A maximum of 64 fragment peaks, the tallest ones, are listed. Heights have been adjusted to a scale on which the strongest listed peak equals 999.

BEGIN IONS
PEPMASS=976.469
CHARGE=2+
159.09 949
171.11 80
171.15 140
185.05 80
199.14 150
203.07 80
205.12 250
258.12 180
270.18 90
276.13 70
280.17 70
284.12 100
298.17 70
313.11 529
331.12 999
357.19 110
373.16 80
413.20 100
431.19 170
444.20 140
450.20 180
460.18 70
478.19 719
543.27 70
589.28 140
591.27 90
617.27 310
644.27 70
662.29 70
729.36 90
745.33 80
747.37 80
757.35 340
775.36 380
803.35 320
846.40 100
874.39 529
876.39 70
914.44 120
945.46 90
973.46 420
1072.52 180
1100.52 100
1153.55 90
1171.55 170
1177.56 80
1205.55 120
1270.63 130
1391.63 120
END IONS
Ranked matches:
- DSQFPSIPDAFWWAVVS [very likely, 90%]
Elemental formula: C94H126N20O26 | Calculated mass: 1950.9152 Da | Cleavages seen: 7 of 16 | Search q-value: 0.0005 | Protein match: Potassium voltage-gated channel subfamily A member 2 (Kcna2, P63141) | Species: Mus musculus | Peptide ends: one end was not made by the enzyme | Order not fixed by the main ion series: D1-S2, P5-I7, P8-F11, W13-V15, V16-S17
Peaks accounted for: imm. W = 159.09; int(AV) = 171.11; int(VV-CO) = 171.15; b2-H2O = 185.05; int(VV) = 199.14; b2 = 203.07; y2 = 205.12; int(WA) = 258.12; int(AVV) = 270.18; int(QF) = 276.13; int(PSI-H2O) = 280.17; int(PDA) = 284.12; int(PSI) = 298.17; b3-H2O = 313.11; b3 = 331.12; int(WAV) = 357.19; int(WW) = 373.16; int(SIPD) = 413.20; int(PDAF) = 431.19; int(WWA) = 444.20; a4 = 450.20; b4-H2O = 460.18; b4 = 478.19; int(WWAV) = 543.27; int(AFWW) = 591.27; int(PDAFW) = 617.27; b6-H2O = 644.27; y6 = 747.37; b7-H2O = 757.35; b7 = 775.36; int(PDAFWW) = 803.35; y10 = 1177.56; b11 = 1205.55; b12 = 1391.63

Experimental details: Origin (species): Mus musculus. Recorded for this sample: material: brain. The digest was prepared with trypsin. The instrument was Q Exactive.